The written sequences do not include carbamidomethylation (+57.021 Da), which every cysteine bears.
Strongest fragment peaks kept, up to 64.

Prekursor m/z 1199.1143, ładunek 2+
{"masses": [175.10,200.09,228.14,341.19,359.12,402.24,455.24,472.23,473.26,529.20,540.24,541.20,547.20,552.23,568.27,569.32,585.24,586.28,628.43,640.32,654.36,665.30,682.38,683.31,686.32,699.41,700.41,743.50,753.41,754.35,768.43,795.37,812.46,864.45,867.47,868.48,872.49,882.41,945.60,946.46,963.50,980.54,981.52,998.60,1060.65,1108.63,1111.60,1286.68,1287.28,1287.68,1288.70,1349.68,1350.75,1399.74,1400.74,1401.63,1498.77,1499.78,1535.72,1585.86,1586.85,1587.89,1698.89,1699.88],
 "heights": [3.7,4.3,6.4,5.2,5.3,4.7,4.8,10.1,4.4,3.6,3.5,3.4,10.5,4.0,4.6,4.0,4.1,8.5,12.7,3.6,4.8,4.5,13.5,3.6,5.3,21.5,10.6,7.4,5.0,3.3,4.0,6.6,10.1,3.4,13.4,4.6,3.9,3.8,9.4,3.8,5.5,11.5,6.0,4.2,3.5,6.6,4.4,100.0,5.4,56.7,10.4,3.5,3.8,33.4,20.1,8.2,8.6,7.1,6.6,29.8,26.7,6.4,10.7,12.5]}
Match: NIDENLISVIPEDSDDLLNLR
Match confidence: almost certain, 99%
Modified residues: none; Calculated mass: 2396.2071 Da; Precursor error: +2.9 ppm; Explained intensity: 65%; Stretches of unproven order: N1-I2, D3-E4, P11-E12, S14-D15, N19-L20
Annotated peaks:
- y1, 175.10
- a2, 200.09
- b2, 228.14
- y3, 402.24
- b4-NH3, 455.24
- b4, 472.23
- b5-H2O, 568.27
- b5, 586.28
- y5, 628.43
- b6-NH3, 682.38
- b6-NH3 M+1, 683.31
- b6, 699.41
- y6, 743.50
- b7-NH3, 795.37
- b7, 812.46
- b8-NH3, 882.41
- y8, 945.60
- y8 M+1, 946.46
- y17++, 963.50
- b9-H2O, 980.54
- b9, 998.60
- y9, 1060.65
- b10, 1111.60
- y11, 1286.68
- y12, 1399.74
- y12 M+1, 1400.74
- y13, 1498.77
- y13 M+1, 1499.78
- y14, 1585.86
- y14 M+1, 1586.85
- y15, 1698.89
- y15 M+1, 1699.88

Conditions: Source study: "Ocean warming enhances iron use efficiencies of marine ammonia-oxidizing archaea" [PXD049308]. The biological source of the sample is Nitrosopumilus maritimus SCM1. Experimental condition: strain: SCM1; material: whole cells; medium: trace metal clean medium with 1 mM ammonia. Digestion of the proteins employed trypsin. Recorded on Orbitrap Fusion. Fragment tolerance: 0.5 m/z.